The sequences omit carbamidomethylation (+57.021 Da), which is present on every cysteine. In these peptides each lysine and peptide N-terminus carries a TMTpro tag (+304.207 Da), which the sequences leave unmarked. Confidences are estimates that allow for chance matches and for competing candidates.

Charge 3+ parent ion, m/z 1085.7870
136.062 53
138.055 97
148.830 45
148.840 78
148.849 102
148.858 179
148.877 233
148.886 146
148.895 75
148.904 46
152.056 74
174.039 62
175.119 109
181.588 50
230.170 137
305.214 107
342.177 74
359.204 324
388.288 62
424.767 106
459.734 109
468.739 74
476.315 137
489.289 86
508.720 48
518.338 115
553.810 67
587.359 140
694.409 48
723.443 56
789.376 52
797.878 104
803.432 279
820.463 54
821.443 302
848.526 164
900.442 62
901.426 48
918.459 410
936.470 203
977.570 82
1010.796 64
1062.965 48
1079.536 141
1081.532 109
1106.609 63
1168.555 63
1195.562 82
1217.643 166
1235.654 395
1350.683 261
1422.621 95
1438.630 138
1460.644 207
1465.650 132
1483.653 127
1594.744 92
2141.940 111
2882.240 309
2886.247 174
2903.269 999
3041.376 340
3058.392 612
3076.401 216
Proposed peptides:
1) GRS(+79.97)TDDYS(+79.97)EADEDDEEEGKPSR [more likely than not, 65%]
2) GRST(+79.97)DDYS(+79.97)EADEDDEEEGKPSR [less likely, 20%]
3) GRSTDDY(+79.97)S(+79.97)EADEDDEEEGKPSR [less likely, 10%]
Same sequence; the site is what is uncertain.
Source protein: Remodeling and spacing factor 1 (Rsf1, E9PWW9)
Residues: 1279-1300
Protein's organism: Mus musculus
Ion assignments for the leading candidate: 918.459 is b6-H3PO4, 1235.654 is y8, 359.204 is y3, 803.432 is b5-H3PO4, 1350.683 is y9, 1217.643 is y8-H2O, 848.526 is y5, 587.359 is b3-H3PO4, 518.338 is b2, 2141.940 is y16-H3PO4, 175.119 is y1, 459.734 is b6-H3PO4 2+, 1081.532 is b7-H3PO4, 305.214 is intact tag, 424.767 is y5 2+, 797.878 is y11 2+, 1594.744 is y11, 489.289 is y6 2+, 977.570 is y6, 342.177 is y3-NH3, 553.810 is y7 2+, 1106.609 is y7, 508.720 is b6 2+

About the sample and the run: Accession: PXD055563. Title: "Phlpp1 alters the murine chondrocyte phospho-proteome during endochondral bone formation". This sample is of Mus musculus origin. Sample details: material: chondrocytes; extract: phosphopeptide enriched (Fe-NTA); fraction: 10. The protease used was trypsin. Instrument: Orbitrap Fusion Lumos.